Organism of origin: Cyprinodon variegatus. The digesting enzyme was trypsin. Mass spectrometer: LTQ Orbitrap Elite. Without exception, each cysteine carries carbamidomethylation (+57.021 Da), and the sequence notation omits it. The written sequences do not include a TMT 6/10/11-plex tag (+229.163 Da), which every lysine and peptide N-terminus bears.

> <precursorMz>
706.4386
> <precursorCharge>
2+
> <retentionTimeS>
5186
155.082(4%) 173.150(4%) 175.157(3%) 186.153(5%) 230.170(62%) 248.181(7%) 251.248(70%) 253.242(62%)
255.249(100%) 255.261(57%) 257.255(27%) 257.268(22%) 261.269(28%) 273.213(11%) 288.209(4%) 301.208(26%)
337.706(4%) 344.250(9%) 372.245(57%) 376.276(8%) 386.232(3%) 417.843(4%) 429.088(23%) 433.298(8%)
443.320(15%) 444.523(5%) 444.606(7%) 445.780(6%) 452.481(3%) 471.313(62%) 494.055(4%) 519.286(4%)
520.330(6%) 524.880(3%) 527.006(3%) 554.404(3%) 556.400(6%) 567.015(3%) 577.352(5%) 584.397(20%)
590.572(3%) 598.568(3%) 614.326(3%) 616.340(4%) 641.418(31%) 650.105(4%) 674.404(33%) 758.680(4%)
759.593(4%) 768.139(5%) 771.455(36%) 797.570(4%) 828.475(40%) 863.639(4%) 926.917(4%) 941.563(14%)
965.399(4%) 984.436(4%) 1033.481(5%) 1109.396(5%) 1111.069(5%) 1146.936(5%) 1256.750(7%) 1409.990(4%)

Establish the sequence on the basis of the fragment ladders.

The precursor at m/z 706.4386 with charge 2+ has a neutral mass of 1410.863 Da.

y series | from C-terminus | start H2O + H+ (19.018):
y1 376.276: +357.258 = K(+229.16)
y2 433.298: +57.022 = G
y3 520.330: +87.032 = S
y4 577.352: +57.022 = G
y5 674.404: +97.052 = P
y6 771.455: +97.051 = P
y7 828.475: +57.020 = G
y8 941.563: +113.088 = L/I
MH+ exceeds the last y ion by 470.31, corresponding to a mass that would fit L/I + Q, after taking off the terminal +229.16

Start at 1.007 (a proton) and follow the b series from the N-terminus:
b1 301.208: +300.201 = A with the terminal +229.16
b2 372.245: +71.037 = A
b3 471.313: +99.068 = V
b4 584.397: +113.084 = L/I
b5 641.418: +57.021 = G

The peptide in the match is AAVLGPPGSGK, at 1410.860 Da by calculation. The masses do not tell L from I, so that choice is not read from the ladders.

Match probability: 0.99
Peak assignments:
ion	m/z
y1	376.276
y2	433.298
y3	520.330
y4	577.352
y5	674.404
y5^2	337.706
y6	771.455
y6^2	386.232
y7	828.475
y8	941.563
b1	301.208
b2	372.245
b3	471.313
b4	584.397
b5	641.418
a1	273.213
a2	344.250
a3	443.320
a4	556.400
whole tag	230.170